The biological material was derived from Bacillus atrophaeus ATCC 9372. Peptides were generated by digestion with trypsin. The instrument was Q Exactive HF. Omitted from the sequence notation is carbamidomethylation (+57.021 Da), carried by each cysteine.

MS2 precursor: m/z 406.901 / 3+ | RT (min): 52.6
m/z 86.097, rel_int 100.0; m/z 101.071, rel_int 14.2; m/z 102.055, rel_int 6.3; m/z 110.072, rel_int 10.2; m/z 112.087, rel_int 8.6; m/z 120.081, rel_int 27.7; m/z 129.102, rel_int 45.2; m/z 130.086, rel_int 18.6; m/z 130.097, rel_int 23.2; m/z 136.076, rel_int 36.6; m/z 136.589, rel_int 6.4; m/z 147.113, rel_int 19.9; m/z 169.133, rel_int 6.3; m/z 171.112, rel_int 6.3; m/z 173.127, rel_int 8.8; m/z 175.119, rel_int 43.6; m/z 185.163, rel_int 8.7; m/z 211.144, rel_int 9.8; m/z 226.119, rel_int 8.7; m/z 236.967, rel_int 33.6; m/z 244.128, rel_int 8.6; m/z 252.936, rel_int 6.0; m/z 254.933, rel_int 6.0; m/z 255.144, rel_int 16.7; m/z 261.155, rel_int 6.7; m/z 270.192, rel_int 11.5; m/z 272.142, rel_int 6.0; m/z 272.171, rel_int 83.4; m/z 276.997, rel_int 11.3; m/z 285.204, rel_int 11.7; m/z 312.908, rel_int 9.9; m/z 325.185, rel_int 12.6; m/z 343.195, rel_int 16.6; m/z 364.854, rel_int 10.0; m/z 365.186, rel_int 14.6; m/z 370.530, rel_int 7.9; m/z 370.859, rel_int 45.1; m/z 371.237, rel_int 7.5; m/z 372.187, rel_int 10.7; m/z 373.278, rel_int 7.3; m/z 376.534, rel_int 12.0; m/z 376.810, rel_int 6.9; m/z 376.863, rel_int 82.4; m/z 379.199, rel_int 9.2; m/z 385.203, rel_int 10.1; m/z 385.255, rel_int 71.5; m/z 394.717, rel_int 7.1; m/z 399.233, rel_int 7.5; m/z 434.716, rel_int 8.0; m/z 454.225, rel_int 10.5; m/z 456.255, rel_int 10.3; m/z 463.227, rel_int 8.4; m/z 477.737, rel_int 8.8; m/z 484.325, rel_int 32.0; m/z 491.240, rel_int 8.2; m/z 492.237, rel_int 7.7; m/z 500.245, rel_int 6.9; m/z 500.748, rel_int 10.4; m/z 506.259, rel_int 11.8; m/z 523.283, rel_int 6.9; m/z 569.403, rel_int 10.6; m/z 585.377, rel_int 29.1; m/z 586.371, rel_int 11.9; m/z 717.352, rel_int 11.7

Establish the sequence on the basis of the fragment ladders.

A precursor at m/z 406.901 with charge 3+ means a neutral mass of 1217.681 Da.

y ions in order from the C-terminus, measured from water plus a proton (19.018):
y1 175.119: +156.101 = R
y2 272.171: +97.052 = P
y3 385.255: +113.084 = L/I
y4 484.325: +99.070 = V
y5 585.377: +101.052 = T
From: last y ion; to: whole peptide (MH+); difference: 633.31 = unidentified residues

We read the b series from the N-terminus, starting from a proton (1.007):
b2 244.128: +243.121 = perhaps D + K, or G + W, or R + S (order unknown)
b3 343.195: +99.067 = V
b4 506.259: +163.064 = Y

Between the cleavages of b 506.259 and y 585.377, by the precursor mass: 128.06 = Q

Reading, N- to C-terminus: [243.121]VYQTVLPR (unresolved stretches are given as masses). L = Leu or Ile.

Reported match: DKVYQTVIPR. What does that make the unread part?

The gap of 243.121 is DK, calculated 243.122.
Its calculated mass is 1217.677 Da, and the precursor gives 1217.681.

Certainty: 0.99
Assigned peaks:
immonium L/I	86.097
y2	272.171
y3	385.255
y1	175.119
immonium Y	136.076
y4	484.325
y5	585.377
y2-NH3	255.144
b3	343.195
immonium Q	101.071
b3-H2O	325.185
b4	506.259
b6-H2O	717.352
internal IP	211.144
b2-H2O	226.119
b2	244.128
immonium R-NH3	112.087
y2^2+	136.589